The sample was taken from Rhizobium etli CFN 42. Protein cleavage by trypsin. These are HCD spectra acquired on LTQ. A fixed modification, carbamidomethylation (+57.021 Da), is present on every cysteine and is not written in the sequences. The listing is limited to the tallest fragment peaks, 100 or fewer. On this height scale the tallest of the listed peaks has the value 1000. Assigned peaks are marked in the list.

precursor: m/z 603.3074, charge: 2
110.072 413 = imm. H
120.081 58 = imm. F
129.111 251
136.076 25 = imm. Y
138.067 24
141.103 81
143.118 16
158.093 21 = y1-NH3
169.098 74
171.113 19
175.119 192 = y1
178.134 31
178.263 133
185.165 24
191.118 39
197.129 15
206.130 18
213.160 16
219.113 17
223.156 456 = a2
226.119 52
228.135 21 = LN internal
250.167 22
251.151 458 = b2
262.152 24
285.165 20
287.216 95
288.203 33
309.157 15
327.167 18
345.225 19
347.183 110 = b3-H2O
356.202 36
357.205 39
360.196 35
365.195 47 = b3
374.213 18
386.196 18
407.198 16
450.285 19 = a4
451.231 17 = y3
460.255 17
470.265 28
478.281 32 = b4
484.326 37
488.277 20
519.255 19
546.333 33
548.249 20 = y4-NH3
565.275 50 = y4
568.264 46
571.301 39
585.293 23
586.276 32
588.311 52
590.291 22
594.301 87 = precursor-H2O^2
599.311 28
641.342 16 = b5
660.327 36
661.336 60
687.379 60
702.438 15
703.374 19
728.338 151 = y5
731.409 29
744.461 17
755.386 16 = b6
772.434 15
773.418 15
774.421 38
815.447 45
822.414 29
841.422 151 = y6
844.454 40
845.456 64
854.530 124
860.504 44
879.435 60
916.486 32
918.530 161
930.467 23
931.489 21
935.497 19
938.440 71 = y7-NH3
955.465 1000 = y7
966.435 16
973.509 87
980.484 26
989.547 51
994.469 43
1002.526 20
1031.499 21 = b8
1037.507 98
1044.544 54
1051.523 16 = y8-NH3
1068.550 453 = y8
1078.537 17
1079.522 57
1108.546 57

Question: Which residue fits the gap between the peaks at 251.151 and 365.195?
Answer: Taking the difference yields 114.044, in agreement with asparagine (N), residue mass 114.043.

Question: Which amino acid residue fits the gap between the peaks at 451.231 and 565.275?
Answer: The difference is 114.044, which corresponds to asparagine (N), residue mass 114.043.

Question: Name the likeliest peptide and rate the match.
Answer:
- HLNLYNFER, probability 99%

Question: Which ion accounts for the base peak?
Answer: m/z: 955.465 | Ion: y7 | Description: the last 7 residues (NLYNFER), charge 1+

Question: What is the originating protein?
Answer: Methyltransferase protein (RHE_CH00772, Q2KC50), residues 231 to 239.

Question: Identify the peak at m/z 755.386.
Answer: Ion: b6. m/z: 755.386. Corresponds to the first 6 residues (HLNLYN), charge 1+.

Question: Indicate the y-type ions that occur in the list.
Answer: y1, y3, y4, y5, y6, y7 and y8.